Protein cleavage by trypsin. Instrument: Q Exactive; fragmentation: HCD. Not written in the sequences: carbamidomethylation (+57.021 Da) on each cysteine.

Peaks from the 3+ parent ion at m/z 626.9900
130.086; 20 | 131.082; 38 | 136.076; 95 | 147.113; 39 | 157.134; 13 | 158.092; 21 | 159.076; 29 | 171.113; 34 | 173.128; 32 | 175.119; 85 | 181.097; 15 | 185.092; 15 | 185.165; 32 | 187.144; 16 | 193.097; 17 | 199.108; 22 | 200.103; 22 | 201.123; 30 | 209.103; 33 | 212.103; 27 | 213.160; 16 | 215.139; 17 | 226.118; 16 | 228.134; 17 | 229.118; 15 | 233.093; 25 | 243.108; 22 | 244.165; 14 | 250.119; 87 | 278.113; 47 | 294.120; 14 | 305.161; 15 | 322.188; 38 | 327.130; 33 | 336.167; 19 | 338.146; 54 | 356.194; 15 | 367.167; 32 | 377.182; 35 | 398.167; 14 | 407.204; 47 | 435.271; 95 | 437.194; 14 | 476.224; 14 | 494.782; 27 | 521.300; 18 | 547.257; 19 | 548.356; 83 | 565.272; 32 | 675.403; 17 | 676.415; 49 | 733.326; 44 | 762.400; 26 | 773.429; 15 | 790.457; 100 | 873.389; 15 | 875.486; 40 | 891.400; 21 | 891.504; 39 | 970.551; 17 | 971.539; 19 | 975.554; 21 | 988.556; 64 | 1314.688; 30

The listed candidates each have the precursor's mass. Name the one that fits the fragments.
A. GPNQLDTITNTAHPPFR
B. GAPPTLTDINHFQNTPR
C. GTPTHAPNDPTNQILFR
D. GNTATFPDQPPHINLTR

Option C, GTPTHAPNDPTNQILFR. Number of matched b and y ions: 2 for A, 3 for B, 13 for C and 1 for D.

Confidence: 0.99
Peaks accounted for:
a2: 131.082
y1-NH3: 158.092
b2: 159.076
int. TP-CO: 171.113
y1: 175.119
int. TP-H2O: 181.097
int. TP: 199.108
int. HA: 209.103
int. PN: 212.103
a3: 228.134
int. NQ: 243.108
y2-NH3: 305.161
y2: 322.188
int. PND: 327.130
int. PTH: 336.167
int. NQI: 356.194
int. APND: 398.167
int. PTHA: 407.204
y3: 435.271
b9-H2O++: 437.194
b5-H2O: 476.224
y8++: 494.782
b6-H2O: 547.257
y4: 548.356
b6: 565.272
y5: 676.415
y6-NH3: 773.429
y6: 790.457
b9-H2O: 873.389
b9: 891.400
y7: 891.504
y8-H2O: 970.551
y8-NH3: 971.539
y8: 988.556
y11: 1314.688